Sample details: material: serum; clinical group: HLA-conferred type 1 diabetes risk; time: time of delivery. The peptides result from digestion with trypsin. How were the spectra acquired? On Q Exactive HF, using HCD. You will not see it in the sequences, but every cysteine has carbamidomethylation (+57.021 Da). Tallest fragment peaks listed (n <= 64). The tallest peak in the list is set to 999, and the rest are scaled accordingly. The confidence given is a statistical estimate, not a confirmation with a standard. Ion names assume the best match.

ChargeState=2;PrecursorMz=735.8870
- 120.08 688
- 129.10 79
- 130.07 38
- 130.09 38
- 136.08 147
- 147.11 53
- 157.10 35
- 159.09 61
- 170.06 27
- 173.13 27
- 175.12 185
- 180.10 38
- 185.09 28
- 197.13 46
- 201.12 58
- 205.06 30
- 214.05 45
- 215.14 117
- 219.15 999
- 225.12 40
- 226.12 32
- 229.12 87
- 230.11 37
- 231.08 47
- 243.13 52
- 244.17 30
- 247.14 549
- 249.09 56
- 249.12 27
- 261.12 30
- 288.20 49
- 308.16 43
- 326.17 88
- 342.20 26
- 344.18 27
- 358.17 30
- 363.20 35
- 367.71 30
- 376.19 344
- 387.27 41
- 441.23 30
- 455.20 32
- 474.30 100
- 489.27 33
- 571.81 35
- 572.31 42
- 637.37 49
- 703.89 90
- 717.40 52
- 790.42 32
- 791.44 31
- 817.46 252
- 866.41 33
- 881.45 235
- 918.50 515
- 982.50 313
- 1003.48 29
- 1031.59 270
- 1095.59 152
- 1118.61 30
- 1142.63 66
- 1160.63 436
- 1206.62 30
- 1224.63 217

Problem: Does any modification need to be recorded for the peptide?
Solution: Yep: oxidation on M6.

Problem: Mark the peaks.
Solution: 175.12 is y_1, 288.20 is y_2, 387.27 is y_3, 474.30 is y_4, 637.37 is y_5, 367.71 is y_6++, 881.45 is y_7, 441.23 is y_7++, 982.50 is y_8, 1095.59 is y_9, 1224.63 is y_10, 247.14 is b_2, 376.19 is b_3, 489.27 is b_4, 717.40 is y_6-NH3, 817.46 is y_7-CH4SO, 918.50 is y_8-CH4SO, 1031.59 is y_9-CH4SO, 1160.63 is y_10-CH4SO, 1206.62 is y_10-H2O, 358.17 is b_3-H2O, 572.31 is b_5-H2O, 219.15 is a_2, 703.89 is prec-CH4SO++, 197.13 is internal LT-H2O, 201.12 is internal VE-CO, 215.14 is internal LT, 225.12 is internal EL-H2O, 229.12 is internal VE, 231.08 is internal TM(ox)-H2O, 243.13 is internal EL, 249.09 is internal TM(ox), 261.12 is internal PY, 326.17 is internal ELT-H2O, 342.20 is internal VEL, 344.18 is internal ELT, 120.08 is immonium F, 136.08 is immonium Y

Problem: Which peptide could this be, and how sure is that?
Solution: FVELTM(ox)PYSVIR
Match probability: 0.99

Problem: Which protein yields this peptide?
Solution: Pregnancy zone protein (PZP, P20742), residues 799 to 810; it is shared, with other genes numbering 2.

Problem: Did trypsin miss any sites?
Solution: No site was missed.